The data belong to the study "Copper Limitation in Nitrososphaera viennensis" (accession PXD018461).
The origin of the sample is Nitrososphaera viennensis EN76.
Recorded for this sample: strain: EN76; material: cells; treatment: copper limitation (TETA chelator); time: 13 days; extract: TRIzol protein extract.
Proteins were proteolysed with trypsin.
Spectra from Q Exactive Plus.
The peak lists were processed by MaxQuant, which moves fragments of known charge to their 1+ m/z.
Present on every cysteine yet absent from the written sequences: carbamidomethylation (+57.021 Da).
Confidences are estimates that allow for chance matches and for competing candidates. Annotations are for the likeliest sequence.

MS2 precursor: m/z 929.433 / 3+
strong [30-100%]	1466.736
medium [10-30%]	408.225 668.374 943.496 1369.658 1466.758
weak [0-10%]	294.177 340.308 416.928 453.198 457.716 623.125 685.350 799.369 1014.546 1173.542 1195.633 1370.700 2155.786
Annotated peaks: y(2) +FK = 294.177 | y(3) +N = 408.225 | y(5) +FI = 668.374 | y(7) +FQ = 943.496 | y(8) +A = 1014.546 | y(11) +PEE = 1369.658 | y(11)²⁺ = 685.350 | y(12) +P = 1466.736 | internal EPPE = 453.198
Assignment: AVEGGSIEDADFEPPEEAFQFINFK (0.90)
Elemental formula: C127H180N28O43; Calculated monoisotopic mass: 2785.2759 Da; Bond coverage: 7 of 24; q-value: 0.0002; Species: Nitrososphaera viennensis